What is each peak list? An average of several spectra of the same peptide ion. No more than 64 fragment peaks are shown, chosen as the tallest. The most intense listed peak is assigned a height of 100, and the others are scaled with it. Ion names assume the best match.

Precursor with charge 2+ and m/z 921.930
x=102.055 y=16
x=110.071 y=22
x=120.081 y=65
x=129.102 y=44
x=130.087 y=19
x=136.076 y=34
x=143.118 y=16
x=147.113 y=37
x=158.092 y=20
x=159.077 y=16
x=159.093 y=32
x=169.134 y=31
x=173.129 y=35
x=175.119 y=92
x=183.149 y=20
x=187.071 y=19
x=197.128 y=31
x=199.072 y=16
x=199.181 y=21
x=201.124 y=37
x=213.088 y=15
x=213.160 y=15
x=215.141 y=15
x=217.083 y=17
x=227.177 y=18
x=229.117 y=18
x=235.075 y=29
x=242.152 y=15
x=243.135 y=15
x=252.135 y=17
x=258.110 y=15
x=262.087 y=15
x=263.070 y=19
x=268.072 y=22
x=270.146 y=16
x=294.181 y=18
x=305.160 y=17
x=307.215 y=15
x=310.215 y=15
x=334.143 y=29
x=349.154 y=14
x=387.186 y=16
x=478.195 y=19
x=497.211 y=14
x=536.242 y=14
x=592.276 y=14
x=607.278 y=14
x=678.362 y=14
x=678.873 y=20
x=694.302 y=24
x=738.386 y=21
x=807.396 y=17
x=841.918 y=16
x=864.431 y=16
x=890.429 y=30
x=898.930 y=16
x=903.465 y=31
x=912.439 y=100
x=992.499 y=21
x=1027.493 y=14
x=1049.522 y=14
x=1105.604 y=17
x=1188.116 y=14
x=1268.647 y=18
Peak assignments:
mz,ion
102.055,imm E
129.102,y1-H2O+
130.087,y1-NH3+
147.113,y1+
235.075,b2+
270.146,b3-CH4SO+
334.143,b3+
387.186,y3-H2O+
536.242,y4+
607.278,y5+
694.302,y6+
807.396,y7+
903.465,y8-NH3+
1049.522,y9+
Rank 1: M(+15.99)SVM(+15.99)DVVELISAMEEK (prob. 0.99)
Mods: oxidation on M1 and oxidation on M4; Elemental formula: C76H131N17O29S3; Calculated monoisotopic mass: 1841.8461 Da; Share of listed intensity explained: 22%; Bond coverage: 8 of 15; From protein: Large ribosomal subunit protein bL12 (rplL, P0A7K2); Species: Escherichia coli

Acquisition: The sample was sourced from Escherichia coli. Dissociation method: HCD.